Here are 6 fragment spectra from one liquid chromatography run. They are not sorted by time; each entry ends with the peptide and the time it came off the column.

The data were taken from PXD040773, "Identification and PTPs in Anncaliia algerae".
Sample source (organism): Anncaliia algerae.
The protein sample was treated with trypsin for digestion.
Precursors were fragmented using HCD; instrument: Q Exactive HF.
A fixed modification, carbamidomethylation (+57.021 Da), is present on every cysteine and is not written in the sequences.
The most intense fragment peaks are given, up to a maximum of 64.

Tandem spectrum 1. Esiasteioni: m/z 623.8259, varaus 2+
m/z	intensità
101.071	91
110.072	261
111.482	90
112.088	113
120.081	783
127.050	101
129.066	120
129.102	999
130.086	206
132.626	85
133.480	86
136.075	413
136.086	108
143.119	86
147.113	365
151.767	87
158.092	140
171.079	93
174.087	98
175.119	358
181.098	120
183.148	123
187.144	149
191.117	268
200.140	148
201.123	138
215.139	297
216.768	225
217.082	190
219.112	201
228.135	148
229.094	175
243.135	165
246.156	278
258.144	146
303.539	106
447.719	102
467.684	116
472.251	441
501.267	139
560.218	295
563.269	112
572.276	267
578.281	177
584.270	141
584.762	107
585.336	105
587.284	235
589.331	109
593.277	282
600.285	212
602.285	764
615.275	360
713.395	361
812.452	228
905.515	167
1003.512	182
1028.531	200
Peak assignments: 101.071: immonium Q | 112.088: immonium R-NH3 | 120.081: immonium F | 158.092: y1-NH3 | 175.119: y1 | 191.117: a2 | 219.112: b2 | 246.156: y2 | 472.251: y4 | 585.336: y5 | 713.395: y6 | 812.452: y7 | 1028.531: y9
Assignment: FASEVQIPEAR, probability 99%
tR = 22.8 min

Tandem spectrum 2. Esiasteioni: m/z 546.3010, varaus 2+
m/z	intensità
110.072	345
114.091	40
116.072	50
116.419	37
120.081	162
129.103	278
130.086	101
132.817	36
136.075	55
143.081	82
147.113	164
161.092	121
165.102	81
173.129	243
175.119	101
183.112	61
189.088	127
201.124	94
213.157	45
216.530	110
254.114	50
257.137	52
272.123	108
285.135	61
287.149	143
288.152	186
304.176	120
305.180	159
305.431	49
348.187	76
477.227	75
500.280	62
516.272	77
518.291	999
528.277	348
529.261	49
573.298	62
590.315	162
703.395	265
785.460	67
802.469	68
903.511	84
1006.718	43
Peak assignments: 129.103: y1-H2O | 130.086: y1-NH3 | 147.113: y1 | 161.092: a2 | 189.088: b2 | 272.123: b3-H2O | 287.149: y5-NH3^2 | 348.187: y3 | 477.227: y4 | 573.298: y5-NH3 | 590.315: y5 | 703.395: y6 | 802.469: y7 | 903.511: y8
Assignment: TSTVLLENSK, probability 99%
tR = 15.1 min

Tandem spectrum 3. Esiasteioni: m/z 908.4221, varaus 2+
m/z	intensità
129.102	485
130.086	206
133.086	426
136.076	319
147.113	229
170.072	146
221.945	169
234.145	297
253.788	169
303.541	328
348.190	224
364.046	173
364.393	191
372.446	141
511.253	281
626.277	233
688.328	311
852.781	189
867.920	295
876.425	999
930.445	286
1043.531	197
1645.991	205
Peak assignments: 129.102: y1-H2O | 130.086: y1-NH3 | 136.076: immonium Y | 147.113: y1 | 234.145: y2 | 348.190: y3 | 511.253: y4 | 626.277: y5 | 688.328: b6 | 876.425: precursor-CH4SO^2 | 930.445: b8 | 1043.531: b9
Assignment: SSLREDIELM(+15.99)DYNSK, probability 99%
tR = 22.8 min

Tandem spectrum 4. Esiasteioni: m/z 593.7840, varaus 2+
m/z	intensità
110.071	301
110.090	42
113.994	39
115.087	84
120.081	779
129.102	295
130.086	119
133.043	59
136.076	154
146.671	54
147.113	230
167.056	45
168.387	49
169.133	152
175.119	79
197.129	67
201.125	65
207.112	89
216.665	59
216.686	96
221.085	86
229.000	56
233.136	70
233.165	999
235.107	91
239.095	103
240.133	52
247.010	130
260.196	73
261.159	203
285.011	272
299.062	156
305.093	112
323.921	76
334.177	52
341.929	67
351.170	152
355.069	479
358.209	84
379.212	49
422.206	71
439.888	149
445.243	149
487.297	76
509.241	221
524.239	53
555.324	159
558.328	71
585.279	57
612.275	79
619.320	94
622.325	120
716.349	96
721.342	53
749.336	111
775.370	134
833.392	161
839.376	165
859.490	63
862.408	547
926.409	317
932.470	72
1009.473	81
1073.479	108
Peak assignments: 120.081: immonium F | 129.102: y1-H2O | 130.086: y1-NH3 | 133.043: immonium C(cam) | 147.113: y1 | 233.165: a2 | 261.159: b2 | 305.093: int. SGC | 351.170: y3 | 358.209: y4-CH4SO | 422.206: y4 | 445.243: y5-CH4SO | 509.241: y5 | 558.328: y6-CH4SO | 585.279: precursor-NH3^2 | 622.325: y6 | 839.376: y8 | 862.408: y9-CH4SO | 926.409: y9 | 1009.473: y10-CH4SO | 1073.479: y10
Assignment: IFSGCISAGM(+15.99)K, probability 99%
tR = 17.3 min

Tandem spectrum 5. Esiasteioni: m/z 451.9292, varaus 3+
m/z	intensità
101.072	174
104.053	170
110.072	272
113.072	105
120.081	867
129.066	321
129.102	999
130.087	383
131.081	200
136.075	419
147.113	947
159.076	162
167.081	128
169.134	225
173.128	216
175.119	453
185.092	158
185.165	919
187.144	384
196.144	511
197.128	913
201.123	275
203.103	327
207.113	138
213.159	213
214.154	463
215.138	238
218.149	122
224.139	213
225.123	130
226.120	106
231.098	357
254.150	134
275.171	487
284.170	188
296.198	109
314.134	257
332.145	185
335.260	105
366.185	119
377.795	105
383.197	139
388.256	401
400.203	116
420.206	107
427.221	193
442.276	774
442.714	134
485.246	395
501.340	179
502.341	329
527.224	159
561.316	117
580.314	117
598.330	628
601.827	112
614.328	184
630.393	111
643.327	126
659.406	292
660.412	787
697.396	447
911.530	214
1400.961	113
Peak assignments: 110.072: immonium H | 129.102: y1-H2O | 130.087: y1-NH3 | 147.113: y1 | 185.165: a2 | 213.159: b2 | 284.170: y2 | 296.198: b3-H2O | 314.134: int. TET-H2O | 332.145: int. TET | 485.246: y4 | 580.314: y5-H2O | 598.330: y5 | 697.396: y6 | 911.530: y8
Assignment: VLTETLVISNHK, probability 99%
tR = 19.8 min

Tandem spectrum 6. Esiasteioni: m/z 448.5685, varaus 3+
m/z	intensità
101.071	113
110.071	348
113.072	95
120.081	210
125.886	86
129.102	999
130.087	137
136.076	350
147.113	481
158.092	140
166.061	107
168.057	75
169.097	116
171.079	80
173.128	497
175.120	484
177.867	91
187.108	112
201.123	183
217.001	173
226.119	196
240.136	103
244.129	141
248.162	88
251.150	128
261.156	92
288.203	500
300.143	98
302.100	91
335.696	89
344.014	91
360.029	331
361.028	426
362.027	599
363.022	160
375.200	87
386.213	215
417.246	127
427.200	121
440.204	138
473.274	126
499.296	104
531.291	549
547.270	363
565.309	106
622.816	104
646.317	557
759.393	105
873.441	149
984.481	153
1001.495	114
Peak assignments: 101.071: immonium Q | 158.092: y1-NH3 | 175.120: y1 | 187.108: a2 | 288.203: y2 | 417.246: y3 | 531.291: y4 | 565.309: y9^2 | 622.816: y10^2 | 646.317: y5 | 759.393: y6 | 873.441: y7 | 984.481: y8-NH3 | 1001.495: y8
Assignment: VDKQNLDNEIR, probability 99%
tR = 12.1 min